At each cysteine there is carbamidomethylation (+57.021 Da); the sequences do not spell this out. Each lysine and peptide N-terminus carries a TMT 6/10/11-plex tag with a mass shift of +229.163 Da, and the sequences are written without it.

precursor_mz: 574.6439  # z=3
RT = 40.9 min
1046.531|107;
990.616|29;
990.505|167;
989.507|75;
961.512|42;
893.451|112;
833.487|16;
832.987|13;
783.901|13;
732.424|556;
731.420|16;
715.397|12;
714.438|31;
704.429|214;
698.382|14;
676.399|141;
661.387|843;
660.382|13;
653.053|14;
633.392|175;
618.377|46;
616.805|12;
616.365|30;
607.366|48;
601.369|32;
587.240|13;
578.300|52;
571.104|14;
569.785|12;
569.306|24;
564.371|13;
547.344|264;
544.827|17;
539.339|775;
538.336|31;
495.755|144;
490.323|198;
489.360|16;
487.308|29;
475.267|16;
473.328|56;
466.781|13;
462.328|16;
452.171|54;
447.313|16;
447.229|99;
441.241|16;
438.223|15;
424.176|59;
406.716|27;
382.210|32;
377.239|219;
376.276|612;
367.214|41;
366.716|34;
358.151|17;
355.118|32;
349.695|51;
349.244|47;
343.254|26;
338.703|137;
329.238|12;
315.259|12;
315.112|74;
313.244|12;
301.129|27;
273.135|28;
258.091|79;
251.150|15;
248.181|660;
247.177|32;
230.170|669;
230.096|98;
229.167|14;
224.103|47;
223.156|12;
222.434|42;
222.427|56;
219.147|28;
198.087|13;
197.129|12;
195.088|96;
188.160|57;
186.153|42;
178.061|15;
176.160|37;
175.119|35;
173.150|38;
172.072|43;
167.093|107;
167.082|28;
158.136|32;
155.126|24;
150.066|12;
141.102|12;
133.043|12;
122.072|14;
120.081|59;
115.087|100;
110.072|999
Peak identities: 110.072 imm. H, 661.387 b4, 539.339 y2, 230.170 intact tag, 376.276 y1, 732.424 b5, 547.344 b3, 377.239 b1, 704.429 a5, 490.323 b2, 633.392 a4, 990.505 y6, 495.755 y6++, 676.399 y3, 338.703 y3++, 893.451 y5, 1046.531 b8, 167.093 internal GH-CO, 447.229 y5++, 230.096 internal PC-CO, 195.088 internal GH, 258.091 internal PC, 989.507 b7, 315.112 internal PCG, 120.081 imm. F, 452.171 internal PCGH, 349.244 a1, 172.072 internal GN, 961.512 a7, 367.214 y4++, 355.118 internal CGH, 273.135 internal HY-CO, 301.129 internal HY, 358.151 internal GHY, 462.328 a2, 715.397 b5-NH3, 133.043 imm. C(cam), 616.805 y9++
Ranked matches: {"FLGNAPCGHYK": "secure, 99%"}
PTMs: only the fixed ones; Chemical formula: C73[13C]8H122N18[15N]2O19S; Precursor error: -1.5 ppm; Measured neutral mass: 1720.910 Da; Order taken from the database: none

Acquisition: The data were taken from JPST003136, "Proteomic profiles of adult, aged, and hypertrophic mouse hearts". This sample is of Mus musculus origin. The study examines how protein isoform usage in the mouse heart changes with age and with isoproterenol-induced pathological hypertrophy, compared with the fetal gene program. Adult and aged mice of both sexes received saline or isoproterenol by osmotic pump for 7 or 14 days. Left ventricle proteomes were multiplexed with TMT 10-plex. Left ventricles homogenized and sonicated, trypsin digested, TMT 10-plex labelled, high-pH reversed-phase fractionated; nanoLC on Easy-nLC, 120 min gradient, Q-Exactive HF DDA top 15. Experimental condition: strain: C57BL/6J; material: heart left ventricle. The peptides come from proteins digested with trypsin. The fragmentation method was HCD.